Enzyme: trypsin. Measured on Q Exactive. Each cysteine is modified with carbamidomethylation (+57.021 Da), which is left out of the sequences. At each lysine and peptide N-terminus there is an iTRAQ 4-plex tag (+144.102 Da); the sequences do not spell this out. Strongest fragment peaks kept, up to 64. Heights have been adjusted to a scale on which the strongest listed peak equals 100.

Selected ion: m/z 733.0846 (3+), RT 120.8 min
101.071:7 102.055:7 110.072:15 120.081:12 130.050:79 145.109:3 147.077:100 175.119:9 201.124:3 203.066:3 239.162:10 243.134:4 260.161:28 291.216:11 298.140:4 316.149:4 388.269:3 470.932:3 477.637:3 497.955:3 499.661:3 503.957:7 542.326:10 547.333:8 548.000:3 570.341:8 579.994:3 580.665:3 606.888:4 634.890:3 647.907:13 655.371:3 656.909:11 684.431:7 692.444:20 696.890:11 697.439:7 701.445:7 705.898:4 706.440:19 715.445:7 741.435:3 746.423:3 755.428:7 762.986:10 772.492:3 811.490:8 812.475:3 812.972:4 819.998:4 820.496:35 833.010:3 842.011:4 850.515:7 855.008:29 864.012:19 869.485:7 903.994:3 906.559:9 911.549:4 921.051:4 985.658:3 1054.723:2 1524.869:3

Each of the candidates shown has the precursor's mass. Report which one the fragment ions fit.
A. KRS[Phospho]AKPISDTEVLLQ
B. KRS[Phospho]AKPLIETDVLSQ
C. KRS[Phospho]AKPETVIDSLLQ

Choice C (KRS[Phospho]AKPETVIDSLLQ). For the b and y ions, the match counts are 3 for A, 2 for B and 7 for C.

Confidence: 0.99
Peak annotations:
  147.08 y1
  260.16 y2
  542.33 b5^2
  655.37 b7^2
  705.90 b8^2
  755.43 b9^2
  869.49 b11^2
  130.05 y1-NH3
  243.13 y2-NH3
  985.66 b5-H3PO4
  656.91 b8-H3PO4^2
  696.89 b8-H2O^2
  706.44 b9-H3PO4^2
  746.42 b9-H2O^2
  762.99 b10-H3PO4^2
  820.50 b11-H3PO4^2
  864.01 b12-H3PO4^2
  903.99 b12-H2O^2
  201.12 TV internal
  203.07 DS internal
  298.14 IDS-H2O internal
  316.15 IDS internal
  570.34 AKPE internal
  101.07 Q immonium
  102.06 E immonium
  145.11 intact tag